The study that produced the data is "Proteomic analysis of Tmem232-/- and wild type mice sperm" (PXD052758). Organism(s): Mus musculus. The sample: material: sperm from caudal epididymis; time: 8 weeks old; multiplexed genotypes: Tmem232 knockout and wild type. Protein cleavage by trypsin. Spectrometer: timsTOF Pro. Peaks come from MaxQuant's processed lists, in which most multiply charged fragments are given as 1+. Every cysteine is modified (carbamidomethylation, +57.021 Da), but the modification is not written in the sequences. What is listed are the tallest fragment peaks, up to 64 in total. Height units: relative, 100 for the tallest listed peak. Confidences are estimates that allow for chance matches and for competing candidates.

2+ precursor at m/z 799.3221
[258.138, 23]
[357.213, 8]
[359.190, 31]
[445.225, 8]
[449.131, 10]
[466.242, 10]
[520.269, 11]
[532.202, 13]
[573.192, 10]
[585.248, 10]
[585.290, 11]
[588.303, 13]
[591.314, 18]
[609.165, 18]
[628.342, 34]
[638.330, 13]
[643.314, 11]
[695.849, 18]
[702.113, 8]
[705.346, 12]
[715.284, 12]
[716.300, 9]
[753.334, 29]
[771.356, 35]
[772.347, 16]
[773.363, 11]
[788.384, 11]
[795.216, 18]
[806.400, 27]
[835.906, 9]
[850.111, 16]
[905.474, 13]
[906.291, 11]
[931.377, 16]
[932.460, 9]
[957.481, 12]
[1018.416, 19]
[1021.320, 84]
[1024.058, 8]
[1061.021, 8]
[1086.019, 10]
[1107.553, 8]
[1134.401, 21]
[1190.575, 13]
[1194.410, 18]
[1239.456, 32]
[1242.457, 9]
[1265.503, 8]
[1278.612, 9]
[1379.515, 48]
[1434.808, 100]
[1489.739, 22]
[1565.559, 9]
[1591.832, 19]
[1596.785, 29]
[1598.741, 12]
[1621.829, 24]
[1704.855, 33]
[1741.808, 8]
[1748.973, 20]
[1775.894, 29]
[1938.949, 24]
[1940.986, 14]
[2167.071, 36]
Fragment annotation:
b13	1379.515
b8	771.356
y11	1239.456
b4	359.190
b10	1018.416
b9	931.377
b6	585.290
Suggested sequence: SVATPEGECSMDDLS [90%]
Molecular formula: C62H100N16O29S2
Calculated monoisotopic mass: 1596.6284 Da
Mass error: +0.8 ppm
Share of listed intensity explained: 16%
Protein: A-kinase anchor protein 4 (Akap4, Q60662)
Organism: Mus musculus
Observed mass: 1596.630 Da
Residues the ladder does not order: S1-T4, P5-E6, G7-E8, M11-D13, L14-S15